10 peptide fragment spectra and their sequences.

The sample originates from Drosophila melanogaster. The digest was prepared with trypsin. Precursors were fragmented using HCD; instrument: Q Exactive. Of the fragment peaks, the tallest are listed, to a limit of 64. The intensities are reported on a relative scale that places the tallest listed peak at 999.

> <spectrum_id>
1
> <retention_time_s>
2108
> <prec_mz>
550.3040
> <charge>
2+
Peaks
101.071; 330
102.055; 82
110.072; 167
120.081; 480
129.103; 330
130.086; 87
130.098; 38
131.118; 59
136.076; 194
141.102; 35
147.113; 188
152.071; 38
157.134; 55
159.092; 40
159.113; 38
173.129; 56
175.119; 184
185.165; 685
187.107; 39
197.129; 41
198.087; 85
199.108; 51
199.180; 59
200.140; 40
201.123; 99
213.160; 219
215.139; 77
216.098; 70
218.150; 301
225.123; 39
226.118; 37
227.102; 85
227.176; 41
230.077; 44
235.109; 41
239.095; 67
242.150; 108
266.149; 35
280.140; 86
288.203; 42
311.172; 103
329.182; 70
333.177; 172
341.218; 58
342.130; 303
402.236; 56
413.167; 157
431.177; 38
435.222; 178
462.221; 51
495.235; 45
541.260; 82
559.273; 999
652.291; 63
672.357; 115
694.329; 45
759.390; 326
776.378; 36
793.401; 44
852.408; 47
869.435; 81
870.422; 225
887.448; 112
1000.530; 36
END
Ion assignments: 147.113 = y1 +K, 218.150 = y2 +A, 333.177 = y3 +D, 462.221 = y4 +E, 559.273 = y5 +P, 280.140 = y5(2+), 672.357 = y6 +L, 759.390 = y7 +S, 887.448 = y8 +Q, 1000.530 = y9 +L, 213.160 = b2 +VL, 341.218 = b3 +Q, 129.103 = y1-H2O, 130.086 = y1-NH3, 200.140 = y2-H2O, 201.123 = y2-NH3, 541.260 = y5-H2O, 869.435 = y8-H2O, 870.422 = y8-NH3, 435.222 = y8-H2O(2+), 185.165 = a2, 198.087 = internal QS-H2O, 199.108 = internal PE-CO, 216.098 = internal QS, 227.102 = internal PE, 242.150 = internal LQ, 311.172 = internal LQS-H2O, 329.182 = internal LQS, 342.130 = internal PED, 413.167 = internal PEDA, 101.071 = imm Q, 102.055 = imm E
Match: VLQSLPEDAK
Match confidence: 99%
Mods: none | Order not shown by the fragments: none

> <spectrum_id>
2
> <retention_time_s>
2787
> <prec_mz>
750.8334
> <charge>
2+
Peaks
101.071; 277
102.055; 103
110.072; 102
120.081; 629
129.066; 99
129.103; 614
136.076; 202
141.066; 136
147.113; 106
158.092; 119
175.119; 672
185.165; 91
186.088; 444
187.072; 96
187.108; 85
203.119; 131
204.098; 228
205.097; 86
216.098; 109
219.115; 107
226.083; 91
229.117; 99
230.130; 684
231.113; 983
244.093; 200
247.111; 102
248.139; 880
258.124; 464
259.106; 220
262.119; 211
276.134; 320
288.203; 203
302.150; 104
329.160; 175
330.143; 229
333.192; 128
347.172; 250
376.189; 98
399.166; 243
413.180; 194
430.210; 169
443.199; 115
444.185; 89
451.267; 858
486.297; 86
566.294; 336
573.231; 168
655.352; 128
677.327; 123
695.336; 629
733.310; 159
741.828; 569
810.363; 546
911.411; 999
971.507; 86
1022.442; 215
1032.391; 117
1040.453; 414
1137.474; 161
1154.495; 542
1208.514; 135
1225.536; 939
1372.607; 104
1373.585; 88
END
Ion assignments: 175.119 = y1 +R, 288.203 = y2 +L, 451.267 = y3 +Y, 566.294 = y4 +D, 695.336 = y5 +E, 810.363 = y6 +D, 911.411 = y7 +T, 1040.453 = y8 +E, 1154.495 = y9 +N, 1225.536 = y10 +A, 1372.607 = y11 +F, 276.134 = b2 +QF, 347.172 = b3 +A, 158.092 = y1-NH3, 677.327 = y5-H2O, 1022.442 = y8-H2O, 1137.474 = y9-NH3, 1208.514 = y10-NH3, 258.124 = b2-H2O, 259.106 = b2-NH3, 329.160 = b3-H2O, 330.143 = b3-NH3, 443.199 = b4-H2O, 444.185 = b4-NH3, 573.231 = b5-NH3, 1032.391 = b9-H2O, 101.071 = a1, 248.139 = a2, 741.828 = prec-H2O(2+), 186.088 = internal AN, 216.098 = internal NE-CO, 226.083 = internal NE-H2O, 244.093 = internal NE, 102.055 = imm E, 120.081 = imm F, 136.076 = imm Y
Match: QFANETDEDYLR
Match confidence: 99%
Mods: none | Order not shown by the fragments: none

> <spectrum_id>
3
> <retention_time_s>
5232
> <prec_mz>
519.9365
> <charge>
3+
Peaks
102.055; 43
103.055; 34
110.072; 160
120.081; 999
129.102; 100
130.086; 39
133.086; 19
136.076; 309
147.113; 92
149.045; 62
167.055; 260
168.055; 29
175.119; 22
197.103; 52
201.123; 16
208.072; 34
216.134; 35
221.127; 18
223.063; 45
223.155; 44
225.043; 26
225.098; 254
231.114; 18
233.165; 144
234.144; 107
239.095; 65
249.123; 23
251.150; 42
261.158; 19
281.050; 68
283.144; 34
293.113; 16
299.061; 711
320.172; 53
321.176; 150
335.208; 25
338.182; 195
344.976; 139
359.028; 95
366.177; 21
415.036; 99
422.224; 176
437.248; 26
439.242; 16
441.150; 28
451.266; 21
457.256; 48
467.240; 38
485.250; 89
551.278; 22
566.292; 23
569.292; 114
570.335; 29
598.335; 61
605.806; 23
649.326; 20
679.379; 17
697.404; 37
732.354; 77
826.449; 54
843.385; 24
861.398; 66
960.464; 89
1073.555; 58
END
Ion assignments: 147.113 = y1 +K, 234.144 = y2 +S, 321.176 = y3 +S, 422.224 = y4 +T, 569.292 = y5 +F, 732.354 = y6 +Y, 861.398 = y7 +E, 960.464 = y8 +V, 1073.555 = y9 +I, 605.806 = y10(2+) +H, 649.326 = y11(2+) +S, 261.158 = b2 +FL, 485.250 = b4 +SH, 598.335 = b5 +I, 697.404 = b6 +V, 826.449 = b7 +E, 129.102 = y1-H2O, 130.086 = y1-NH3, 216.134 = y2-H2O, 551.278 = y5-H2O, 843.385 = y7-H2O, 467.240 = b4-H2O, 233.165 = a2, 457.256 = a4, 570.335 = a5, 197.103 = internal SH-CO, 201.123 = internal LS, 221.127 = internal FT-CO, 223.155 = internal HI-CO, 225.098 = internal SH, 231.114 = internal FT-H2O, 249.123 = internal FT, 251.150 = internal HI, 293.113 = internal EY, 320.172 = internal LSH-H2O, 338.182 = internal LSH, 437.248 = internal SHIV, 451.266 = internal LSHI, 102.055 = imm E, 110.072 = imm H, 120.081 = imm F, 136.076 = imm Y
Match: FLSHIVEYFTSSK
Match confidence: 99%
Mods: none | Order not shown by the fragments: F1-L2

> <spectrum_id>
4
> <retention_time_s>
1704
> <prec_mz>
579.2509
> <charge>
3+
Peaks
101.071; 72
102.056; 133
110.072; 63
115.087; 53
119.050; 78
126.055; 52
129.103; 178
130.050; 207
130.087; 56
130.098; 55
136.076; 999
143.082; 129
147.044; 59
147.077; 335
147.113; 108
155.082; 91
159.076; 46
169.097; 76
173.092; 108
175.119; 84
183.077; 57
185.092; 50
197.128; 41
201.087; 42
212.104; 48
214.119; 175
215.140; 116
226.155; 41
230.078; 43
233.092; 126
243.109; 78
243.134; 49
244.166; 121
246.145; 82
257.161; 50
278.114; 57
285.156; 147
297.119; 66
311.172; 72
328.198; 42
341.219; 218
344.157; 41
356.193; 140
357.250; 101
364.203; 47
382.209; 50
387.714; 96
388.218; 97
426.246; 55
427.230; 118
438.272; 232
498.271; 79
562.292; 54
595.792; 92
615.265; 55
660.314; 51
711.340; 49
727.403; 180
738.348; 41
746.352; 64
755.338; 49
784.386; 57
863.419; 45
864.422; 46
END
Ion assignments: 147.113 = y1 +K, 244.166 = y2 +P, 341.219 = y3 +P, 438.272 = y4 +P, 615.265 = y10(2+), 278.114 = b2 +YN, 129.103 = y1-H2O, 130.087 = y1-NH3, 226.155 = y2-H2O, 344.157 = internal NQT, 101.071 = imm Q, 110.072 = imm H, 136.076 = imm Y
Match: YNQTHYDM[Oxidation]DNPPPK
Match confidence: 90%
Mods: oxidation on M8 | Order not shown by the fragments: Y1-N2, Q3-T4, H5-N10

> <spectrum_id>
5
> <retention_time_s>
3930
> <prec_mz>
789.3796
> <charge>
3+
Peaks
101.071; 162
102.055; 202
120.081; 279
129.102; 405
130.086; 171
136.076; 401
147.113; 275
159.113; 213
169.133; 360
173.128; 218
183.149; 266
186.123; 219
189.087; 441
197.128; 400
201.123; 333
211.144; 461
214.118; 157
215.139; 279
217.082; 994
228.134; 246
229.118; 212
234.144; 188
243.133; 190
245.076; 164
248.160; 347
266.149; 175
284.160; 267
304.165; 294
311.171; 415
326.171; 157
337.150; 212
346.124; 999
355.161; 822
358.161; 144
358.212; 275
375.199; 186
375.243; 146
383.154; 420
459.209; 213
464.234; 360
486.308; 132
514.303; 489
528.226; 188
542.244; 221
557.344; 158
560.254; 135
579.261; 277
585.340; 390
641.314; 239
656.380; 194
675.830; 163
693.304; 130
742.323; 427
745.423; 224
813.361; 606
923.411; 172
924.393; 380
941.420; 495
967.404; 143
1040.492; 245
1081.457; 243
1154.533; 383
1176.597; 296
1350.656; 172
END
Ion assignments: 147.113 = y1 +K, 248.160 = y2 +T, 464.234 = y4 +SE, 579.261 = y5 +D, 742.323 = y6 +Y, 813.361 = y7 +A, 941.420 = y8 +Q, 1040.492 = y9 +V, 1154.533 = y10 +N, 1350.656 = y12 +PV, 675.830 = y12(2+), 217.082 = b2 +SE, 346.124 = b3 +E, 459.209 = b4 +I, 560.254 = b5 +T, 129.102 = y1-H2O, 130.086 = y1-NH3, 923.411 = y8-H2O, 924.393 = y8-NH3, 542.244 = b5-H2O, 641.314 = b6-H2O, 189.087 = a2, 169.133 = internal PV-CO, 173.128 = internal TV-CO, 186.123 = internal VN-CO, 197.128 = internal PV, 201.123 = internal TV, 214.118 = internal VN, 215.139 = internal IT, 228.134 = internal VQ, 229.118 = internal LD, 243.133 = internal EI, 245.076 = internal DE, 311.171 = internal PVN, 326.171 = internal EPV, 358.161 = internal LDE, 101.071 = imm Q, 102.055 = imm E, 136.076 = imm Y
Match: SEEITVLDEPVNVQAYDSETK
Match confidence: 99%
Mods: none | Order not shown by the fragments: S1-E2, V6-E9, P10-V11, S18-E19

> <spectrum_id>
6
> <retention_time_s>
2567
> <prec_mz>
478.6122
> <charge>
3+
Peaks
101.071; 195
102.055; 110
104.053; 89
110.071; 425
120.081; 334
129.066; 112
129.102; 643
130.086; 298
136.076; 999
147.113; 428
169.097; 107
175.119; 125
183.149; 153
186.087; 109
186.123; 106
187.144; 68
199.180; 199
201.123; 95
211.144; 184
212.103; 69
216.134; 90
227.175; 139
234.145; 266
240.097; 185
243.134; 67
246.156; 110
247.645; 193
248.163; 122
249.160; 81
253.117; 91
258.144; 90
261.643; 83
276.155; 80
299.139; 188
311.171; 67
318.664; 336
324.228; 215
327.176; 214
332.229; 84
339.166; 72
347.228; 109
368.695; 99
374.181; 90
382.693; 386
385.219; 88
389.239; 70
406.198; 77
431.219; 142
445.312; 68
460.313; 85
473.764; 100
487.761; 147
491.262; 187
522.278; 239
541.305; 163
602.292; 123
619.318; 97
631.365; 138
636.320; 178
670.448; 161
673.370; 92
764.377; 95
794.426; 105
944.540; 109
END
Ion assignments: 147.113 = y1 +K, 234.145 = y2 +S, 347.228 = y3 +I, 460.313 = y4 +L, 670.448 = y6 +PL, 385.219 = b3 +IRD, 522.278 = b4 +H, 261.643 = b4(2+), 636.320 = b5 +N, 318.664 = b5(2+), 764.377 = b6 +Q, 382.693 = b6(2+), 431.219 = b7(2+) +P, 487.761 = b8(2+) +L, 129.102 = y1-H2O, 130.086 = y1-NH3, 216.134 = y2-H2O, 374.181 = b6-NH3(2+), 324.228 = internal PLL, 101.071 = imm Q, 110.071 = imm H
Match: IRDHNQPLLISK
Match confidence: 99%
Mods: none | Order not shown by the fragments: I1-D3

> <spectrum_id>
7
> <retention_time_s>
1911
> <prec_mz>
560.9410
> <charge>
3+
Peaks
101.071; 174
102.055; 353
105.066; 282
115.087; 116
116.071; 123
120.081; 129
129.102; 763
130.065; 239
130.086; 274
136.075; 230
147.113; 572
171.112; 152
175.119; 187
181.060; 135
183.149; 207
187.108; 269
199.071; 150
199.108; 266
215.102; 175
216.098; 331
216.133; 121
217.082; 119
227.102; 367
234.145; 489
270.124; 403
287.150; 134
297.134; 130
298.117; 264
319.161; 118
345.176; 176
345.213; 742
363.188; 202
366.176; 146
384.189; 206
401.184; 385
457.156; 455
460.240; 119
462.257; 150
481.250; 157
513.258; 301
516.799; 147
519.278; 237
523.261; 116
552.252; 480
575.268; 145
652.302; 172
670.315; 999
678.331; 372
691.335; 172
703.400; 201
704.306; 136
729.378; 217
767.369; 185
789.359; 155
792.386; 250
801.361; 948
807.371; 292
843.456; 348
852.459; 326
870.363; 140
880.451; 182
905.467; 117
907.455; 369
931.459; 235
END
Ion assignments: 147.113 = y1 +K, 345.213 = y3 +PT, 460.240 = y4 +D, 575.268 = y5 +D, 704.306 = y6 +E, 801.361 = y7 +P, 401.184 = y7(2+), 670.315 = b6, 767.369 = b7 +P, 384.189 = b7(2+), 880.451 = b8 +I, 129.102 = y1-H2O, 130.086 = y1-NH3, 116.071 = y2-NH3(2+), 523.261 = b5-H2O, 652.302 = b6-H2O, 102.055 = a1, 852.459 = a8, 457.156 = internal PEDD
Match: EGRPTEPIPEDDPTK
Match confidence: 99%
Mods: none | Order not shown by the fragments: E1-E6, P13-T14

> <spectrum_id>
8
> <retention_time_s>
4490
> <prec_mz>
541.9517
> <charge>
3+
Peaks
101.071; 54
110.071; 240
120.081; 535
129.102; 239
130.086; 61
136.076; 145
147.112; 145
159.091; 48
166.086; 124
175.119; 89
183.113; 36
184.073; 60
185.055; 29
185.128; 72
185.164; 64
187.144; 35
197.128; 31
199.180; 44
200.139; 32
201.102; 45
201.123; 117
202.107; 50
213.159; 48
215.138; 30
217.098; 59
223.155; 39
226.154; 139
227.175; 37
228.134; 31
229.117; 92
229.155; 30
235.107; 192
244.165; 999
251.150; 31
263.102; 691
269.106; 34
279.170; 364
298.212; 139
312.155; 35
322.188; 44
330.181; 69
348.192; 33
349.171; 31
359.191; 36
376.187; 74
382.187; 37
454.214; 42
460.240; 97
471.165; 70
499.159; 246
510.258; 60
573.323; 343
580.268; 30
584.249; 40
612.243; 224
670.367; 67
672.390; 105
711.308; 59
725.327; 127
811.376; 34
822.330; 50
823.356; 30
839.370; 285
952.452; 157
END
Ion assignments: 147.112 = y1 +K, 244.165 = y2 +P, 359.191 = y3 +D, 460.240 = y4 +T, 573.323 = y5 +L, 672.390 = y6 +V, 499.159 = b4, 612.243 = b5 +I, 725.327 = b6 +L, 839.370 = b7 +N, 952.452 = b8 +L, 129.102 = y1-H2O, 130.086 = y1-NH3, 226.154 = y2-H2O, 471.165 = a4, 584.249 = a5, 811.376 = a7, 185.164 = internal LV-CO, 187.144 = internal LT-CO, 197.128 = internal LT-H2O, 199.180 = internal IL-CO, 200.139 = internal LN-CO, 213.159 = internal LV, 215.138 = internal LT, 223.155 = internal HI-CO, 227.175 = internal IL, 228.134 = internal LN, 251.150 = internal HI, 269.106 = internal MH, 382.187 = internal MHI, 110.071 = imm H
Match: DDMHILNLVLTDPK
Match confidence: 99%
Mods: none | Order not shown by the fragments: D1-H4

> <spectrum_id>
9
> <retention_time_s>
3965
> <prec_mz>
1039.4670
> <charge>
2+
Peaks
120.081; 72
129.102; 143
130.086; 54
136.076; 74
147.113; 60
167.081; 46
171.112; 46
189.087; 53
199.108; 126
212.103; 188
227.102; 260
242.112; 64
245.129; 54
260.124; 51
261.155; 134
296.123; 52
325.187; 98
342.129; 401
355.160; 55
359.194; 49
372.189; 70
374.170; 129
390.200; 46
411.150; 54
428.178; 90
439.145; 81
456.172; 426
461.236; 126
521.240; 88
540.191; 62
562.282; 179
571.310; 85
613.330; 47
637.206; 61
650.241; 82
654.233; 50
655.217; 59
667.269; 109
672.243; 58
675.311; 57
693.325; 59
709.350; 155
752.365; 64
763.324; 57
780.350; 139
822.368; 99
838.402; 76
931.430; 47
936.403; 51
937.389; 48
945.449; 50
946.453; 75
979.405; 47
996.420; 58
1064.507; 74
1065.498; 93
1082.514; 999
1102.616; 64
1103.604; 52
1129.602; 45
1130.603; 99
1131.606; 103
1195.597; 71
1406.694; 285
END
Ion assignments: 147.113 = y1 +K, 261.155 = y2 +N, 390.200 = y3 +E, 461.236 = y4 +A, 562.282 = y5 +T, 709.350 = y6 +F, 1082.514 = y9 +PFE, 1195.597 = y10 +I, 1406.694 = y12 +PN, 931.430 = y16(2+), 672.243 = b6, 996.420 = b9 +PNI, 129.102 = y1-H2O, 130.086 = y1-NH3, 372.189 = y3-H2O, 1064.507 = y9-H2O, 752.365 = y13-NH3(2+), 296.123 = b3-H2O, 540.191 = b5-H2O, 654.233 = b6-H2O, 655.217 = b6-NH3, 979.405 = b9-NH3, 189.087 = a2, 171.112 = internal TP-CO, 199.108 = internal TP, 212.103 = internal NP, 227.102 = internal PE, 245.129 = internal PF, 325.187 = internal PNI, 342.129 = internal PED, 374.170 = internal PFE, 456.172 = internal PEDN, 521.240 = internal PFEF, 667.269 = internal PEDNPN, 693.325 = internal PFEFTA, 120.081 = imm F
Match: DTPEDNPNIPFEFTAENK
Match confidence: 99%
Mods: none | Order not shown by the fragments: D1-T2, P3-N6, P7-N8, P10-E12

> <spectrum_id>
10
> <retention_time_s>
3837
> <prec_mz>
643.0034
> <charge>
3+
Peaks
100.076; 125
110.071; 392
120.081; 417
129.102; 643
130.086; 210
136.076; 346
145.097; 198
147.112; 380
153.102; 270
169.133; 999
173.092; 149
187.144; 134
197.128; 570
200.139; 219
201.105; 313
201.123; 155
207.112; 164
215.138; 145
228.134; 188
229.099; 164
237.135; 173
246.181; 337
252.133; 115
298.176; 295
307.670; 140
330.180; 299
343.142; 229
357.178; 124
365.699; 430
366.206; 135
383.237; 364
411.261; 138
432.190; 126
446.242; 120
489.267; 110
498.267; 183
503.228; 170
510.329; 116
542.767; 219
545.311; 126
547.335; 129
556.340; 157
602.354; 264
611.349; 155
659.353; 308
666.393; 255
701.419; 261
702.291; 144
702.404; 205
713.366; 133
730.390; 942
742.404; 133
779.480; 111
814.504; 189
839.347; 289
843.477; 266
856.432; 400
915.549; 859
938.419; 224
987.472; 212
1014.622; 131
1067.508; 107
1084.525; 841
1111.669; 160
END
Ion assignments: 147.112 = y1 +K, 246.181 = y2 +V, 383.237 = y3 +H, 498.267 = y4 +D, 611.349 = y5 +L, 856.432 = y7 +NM, 987.472 = y8 +M, 1084.525 = y9 +P, 542.767 = y9(2+), 446.242 = b4, 545.311 = b5 +V, 659.353 = b6 +N, 330.180 = b6(2+), 730.390 = b7 +A, 365.699 = b7(2+), 843.477 = b8 +I, 129.102 = y1-H2O, 130.086 = y1-NH3, 1067.508 = y9-NH3, 666.393 = b7-CH4SO, 713.366 = b7-NH3, 779.480 = b8-CH4SO, 343.142 = internal PMN, 432.190 = internal AM[Oxidation]VN, 702.291 = internal PMNMLD, 110.071 = imm H
Match: KVAM[Oxidation]VNAIPMNMLDHVK
Match confidence: 99%
Mods: oxidation on M4 | Order not shown by the fragments: K1-M4, N11-M12